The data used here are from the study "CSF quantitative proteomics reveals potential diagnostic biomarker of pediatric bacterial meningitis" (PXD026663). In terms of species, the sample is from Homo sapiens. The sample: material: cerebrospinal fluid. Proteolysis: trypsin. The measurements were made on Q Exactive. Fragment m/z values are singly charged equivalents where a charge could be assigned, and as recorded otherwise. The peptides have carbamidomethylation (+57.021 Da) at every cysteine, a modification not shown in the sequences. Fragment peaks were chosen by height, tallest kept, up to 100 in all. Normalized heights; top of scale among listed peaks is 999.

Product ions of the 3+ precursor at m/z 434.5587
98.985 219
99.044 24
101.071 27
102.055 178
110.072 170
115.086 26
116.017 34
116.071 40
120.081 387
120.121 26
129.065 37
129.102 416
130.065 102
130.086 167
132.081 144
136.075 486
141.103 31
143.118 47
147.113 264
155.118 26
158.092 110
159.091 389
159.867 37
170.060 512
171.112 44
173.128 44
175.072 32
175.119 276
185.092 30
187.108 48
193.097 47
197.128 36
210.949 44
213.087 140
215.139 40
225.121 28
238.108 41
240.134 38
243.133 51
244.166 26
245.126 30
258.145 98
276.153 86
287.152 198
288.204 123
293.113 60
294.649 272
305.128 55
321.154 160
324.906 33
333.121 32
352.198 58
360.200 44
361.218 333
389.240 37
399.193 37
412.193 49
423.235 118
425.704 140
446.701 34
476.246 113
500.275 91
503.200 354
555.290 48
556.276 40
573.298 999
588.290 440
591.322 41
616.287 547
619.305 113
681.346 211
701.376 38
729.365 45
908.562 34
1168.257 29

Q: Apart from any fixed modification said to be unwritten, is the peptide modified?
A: No, none.

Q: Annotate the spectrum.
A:
573.298  y5
616.287  b5
588.290  a5
503.200  b4
361.218  y3
175.119  y1
287.152  y5²⁺
102.055  imm E
476.246  y4
158.092  y1-NH3
555.290  y5-H2O
729.365  b6
556.276  y5-NH3
701.376  a6
245.126  y2-NH3

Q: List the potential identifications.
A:
1) GRECIIPDVSR 99%